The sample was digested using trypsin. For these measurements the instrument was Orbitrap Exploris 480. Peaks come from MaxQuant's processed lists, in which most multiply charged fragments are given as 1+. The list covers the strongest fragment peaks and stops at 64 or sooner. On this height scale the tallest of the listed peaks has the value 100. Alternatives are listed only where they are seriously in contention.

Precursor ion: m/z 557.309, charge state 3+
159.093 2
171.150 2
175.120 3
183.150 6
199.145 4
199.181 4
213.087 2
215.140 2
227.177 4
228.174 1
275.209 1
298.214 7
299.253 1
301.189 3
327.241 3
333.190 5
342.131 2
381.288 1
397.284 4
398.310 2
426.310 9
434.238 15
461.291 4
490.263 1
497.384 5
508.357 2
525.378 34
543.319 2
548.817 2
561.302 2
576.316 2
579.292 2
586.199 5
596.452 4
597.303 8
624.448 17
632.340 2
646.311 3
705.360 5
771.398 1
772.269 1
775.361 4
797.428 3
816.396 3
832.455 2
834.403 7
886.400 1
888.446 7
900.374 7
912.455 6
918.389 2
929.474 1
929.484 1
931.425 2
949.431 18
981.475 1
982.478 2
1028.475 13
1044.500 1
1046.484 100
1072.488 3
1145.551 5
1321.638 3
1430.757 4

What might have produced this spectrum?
{"KVVVVVPN(+0.98)EEDWKK": "firm, 99%"}

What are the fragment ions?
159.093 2 imm W
171.150 2 VV-CO internal
175.120 3 unassigned
183.150 6 unassigned
199.145 4 VV internal
199.181 4 unassigned
213.087 2 PN(+0.98) internal
215.140 2 unassigned
227.177 4 unassigned
228.174 1 b2
275.209 1 y2
298.214 7 VVV internal
299.253 1 unassigned
301.189 3 unassigned
327.241 3 b3
333.190 5 unassigned
342.131 2 PN(+0.98)E internal
381.288 1 unassigned
397.284 4 VVVV internal
398.310 2 unassigned
426.310 9 b4
434.238 15 unassigned
461.291 4 y3
490.263 1 unassigned
497.384 5 a5
508.357 2 b5-NH3
525.378 34 b5
543.319 2 unassigned
548.817 2 unassigned
561.302 2 unassigned
576.316 2 y4
579.292 2 unassigned
586.199 5 PN(+0.98)EED internal
596.452 4 a6
597.303 8 unassigned
624.448 17 b6
632.340 2 unassigned
646.311 3 unassigned
705.360 5 y5
771.398 1 unassigned
772.269 1 unassigned
775.361 4 unassigned
797.428 3 unassigned
816.396 3 y6-H2O
832.455 2 unassigned
834.403 7 y6
886.400 1 unassigned
888.446 7 unassigned
900.374 7 unassigned
912.455 6 unassigned
918.389 2 unassigned
929.474 1 unassigned
929.484 1 unassigned
931.425 2 y7-H2O
949.431 18 y7
981.475 1 unassigned
982.478 2 unassigned
1028.475 13 y8-H2O
1044.500 1 unassigned
1046.484 100 y8
1072.488 3 unassigned
1145.551 5 y9
1321.638 3 unassigned
1430.757 4 unassigned

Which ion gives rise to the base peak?
m/z 1046.484 is identified as y8, representing the last 8 residues (PNEEDWKK), charge 1+.